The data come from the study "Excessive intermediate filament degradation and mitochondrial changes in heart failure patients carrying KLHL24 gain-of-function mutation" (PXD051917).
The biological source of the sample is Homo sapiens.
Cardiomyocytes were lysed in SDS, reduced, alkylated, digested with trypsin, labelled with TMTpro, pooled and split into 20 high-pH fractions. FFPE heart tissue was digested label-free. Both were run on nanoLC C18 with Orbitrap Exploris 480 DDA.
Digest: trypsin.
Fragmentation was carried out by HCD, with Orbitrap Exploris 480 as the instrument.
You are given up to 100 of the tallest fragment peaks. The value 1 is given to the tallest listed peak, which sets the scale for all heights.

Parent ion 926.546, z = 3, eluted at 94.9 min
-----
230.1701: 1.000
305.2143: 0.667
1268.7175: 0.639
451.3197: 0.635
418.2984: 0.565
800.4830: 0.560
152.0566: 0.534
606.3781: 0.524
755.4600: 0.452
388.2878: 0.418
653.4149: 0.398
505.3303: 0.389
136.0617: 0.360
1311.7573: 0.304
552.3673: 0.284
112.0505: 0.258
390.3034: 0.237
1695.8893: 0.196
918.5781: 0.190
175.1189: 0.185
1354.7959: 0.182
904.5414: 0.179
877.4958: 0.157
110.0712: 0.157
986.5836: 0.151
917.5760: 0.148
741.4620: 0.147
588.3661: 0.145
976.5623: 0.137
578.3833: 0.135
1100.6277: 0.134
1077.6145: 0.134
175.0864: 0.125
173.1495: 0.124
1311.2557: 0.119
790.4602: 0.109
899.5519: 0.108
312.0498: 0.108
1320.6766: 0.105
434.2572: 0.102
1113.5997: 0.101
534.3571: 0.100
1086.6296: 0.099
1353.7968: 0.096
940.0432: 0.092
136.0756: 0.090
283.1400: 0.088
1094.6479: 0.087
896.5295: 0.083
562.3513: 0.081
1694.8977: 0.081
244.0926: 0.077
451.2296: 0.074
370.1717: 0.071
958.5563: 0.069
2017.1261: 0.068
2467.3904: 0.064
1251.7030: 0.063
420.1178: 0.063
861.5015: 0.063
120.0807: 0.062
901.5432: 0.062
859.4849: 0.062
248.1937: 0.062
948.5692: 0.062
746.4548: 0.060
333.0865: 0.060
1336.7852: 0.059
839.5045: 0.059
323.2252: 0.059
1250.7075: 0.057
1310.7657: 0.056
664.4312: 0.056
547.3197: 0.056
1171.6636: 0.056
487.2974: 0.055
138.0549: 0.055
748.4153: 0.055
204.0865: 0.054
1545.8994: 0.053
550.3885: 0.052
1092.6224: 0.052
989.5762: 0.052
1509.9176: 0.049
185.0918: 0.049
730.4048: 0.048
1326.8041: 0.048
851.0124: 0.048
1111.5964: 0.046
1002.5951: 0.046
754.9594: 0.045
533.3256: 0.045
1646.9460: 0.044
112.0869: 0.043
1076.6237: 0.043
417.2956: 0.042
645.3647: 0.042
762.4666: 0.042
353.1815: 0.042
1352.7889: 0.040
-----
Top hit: [TMTpro]-LSTPSSVTK[TMTpro]PANSVFTTK[TMTpro]
Reliability: confident
Mods: a TMTpro tag on the N-terminus, a TMTpro tag on K9 and a TMTpro tag on K18
Formula: C106[13C]21H212N24[15N]6O37
Monoisotopic mass: 2776.6156 Da
Matched intensity: 53%
Bond coverage: 16 of 17
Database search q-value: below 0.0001
Protein: Zinc finger CCCH-type antiviral protein 1 (ZC3HAV1, Q7Z2W4)
Residues: 589-606
Organism: Homo sapiens
Peak identities:
451.32: y1
552.37: y2
653.41: y3
800.48: y4
899.55: y5
986.58: y6
1100.63: y7
1171.66: y8
1268.72: y9
851.01: y10^2
901.54: y11^2
1086.63: y15^2
418.30: b1
505.33: b2
606.38: b3
790.46: b5
877.50: b6
976.56: b7
1077.61: b8
1509.92: b9
755.46: b9^2
839.50: b11^2
896.53: b12^2
940.04: b13^2
989.58: b14^2
534.36: y2-18
1250.71: y9-18
588.37: b3-18
859.48: b6-18
958.56: b7-18
746.45: b9-18^2
390.30: a1
578.38: a3
762.47: a5
948.57: a7
185.09: int PS
283.14: int PAN
370.17: int PANS
904.54: int PSSVTK[TMTpro]
120.08: immonium F
305.21: cleaved tag
1251.70: y9-18 M+1